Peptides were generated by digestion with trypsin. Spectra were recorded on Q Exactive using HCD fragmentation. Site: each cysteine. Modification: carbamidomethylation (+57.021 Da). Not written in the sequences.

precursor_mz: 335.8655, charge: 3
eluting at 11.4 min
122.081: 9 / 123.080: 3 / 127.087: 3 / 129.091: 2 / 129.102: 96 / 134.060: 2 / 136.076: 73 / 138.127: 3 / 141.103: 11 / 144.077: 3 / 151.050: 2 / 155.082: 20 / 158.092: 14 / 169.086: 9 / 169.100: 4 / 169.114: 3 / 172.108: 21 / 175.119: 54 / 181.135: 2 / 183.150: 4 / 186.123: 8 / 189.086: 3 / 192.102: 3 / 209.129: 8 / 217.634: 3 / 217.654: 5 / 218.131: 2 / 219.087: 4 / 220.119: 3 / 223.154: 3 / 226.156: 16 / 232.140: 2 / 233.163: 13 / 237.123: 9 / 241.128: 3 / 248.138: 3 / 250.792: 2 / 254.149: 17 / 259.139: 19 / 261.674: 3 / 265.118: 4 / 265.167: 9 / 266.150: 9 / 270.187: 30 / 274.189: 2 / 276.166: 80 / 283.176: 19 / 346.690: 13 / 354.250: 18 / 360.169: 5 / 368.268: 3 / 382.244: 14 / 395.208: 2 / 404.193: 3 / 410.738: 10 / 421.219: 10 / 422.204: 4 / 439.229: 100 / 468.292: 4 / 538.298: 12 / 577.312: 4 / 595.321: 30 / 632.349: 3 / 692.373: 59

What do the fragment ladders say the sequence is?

At charge 3+, a precursor m/z of 335.8655 gives a neutral mass of 1004.575 Da.

y series, C-terminal residue first, counted from water plus a proton (19.018):
y1 175.119: +156.101 = R
y2 276.166: +101.047 = T
y3 439.229: +163.063 = Y
y4 538.298: +99.069 = V
y5 595.321: +57.023 = G
y6 692.373: +97.052 = P
Gap from the last y ion to MH+: 313.21 = a stretch that the mass alone does not identify

We read the b series from the N-terminus, starting from a proton (1.007):
b2 186.123: +185.116 = a gap that fits G + K (order open)
b(n) 468.292: +282.169 = a stretch that the mass alone does not identify

Across the two ladders, b 186.123 to the complement of y 692.373: 128.09 = K

From these steps alone: <gap 185.116>KPGVYTR.

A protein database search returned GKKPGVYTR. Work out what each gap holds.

The gap of 185.116 is GK, calculated 185.116.
Peptide mass: 1004.577 Da (calculated).

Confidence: 99%
Peak annotations:
m/z 175.119: y1
m/z 276.166: y2
m/z 439.229: y3
m/z 220.119: y3^2
m/z 538.298: y4
m/z 595.321: y5
m/z 692.373: y6
m/z 346.690: y6^2
m/z 410.738: y7^2
m/z 186.123: b2
m/z 468.292: b5
m/z 158.092: y1-NH3
m/z 259.139: y2-NH3
m/z 421.219: y3-H2O
m/z 422.204: y3-NH3
m/z 577.312: y5-H2O
m/z 169.100: b2-NH3
m/z 127.087: int. PG-CO
m/z 155.082: int. PG
m/z 226.156: int. KP
m/z 237.123: int. YT-CO
m/z 254.149: int. PGV
m/z 265.118: int. YT
m/z 283.176: int. KPG
m/z 354.250: int. KKP
m/z 382.244: int. KPGV
m/z 136.076: immonium Y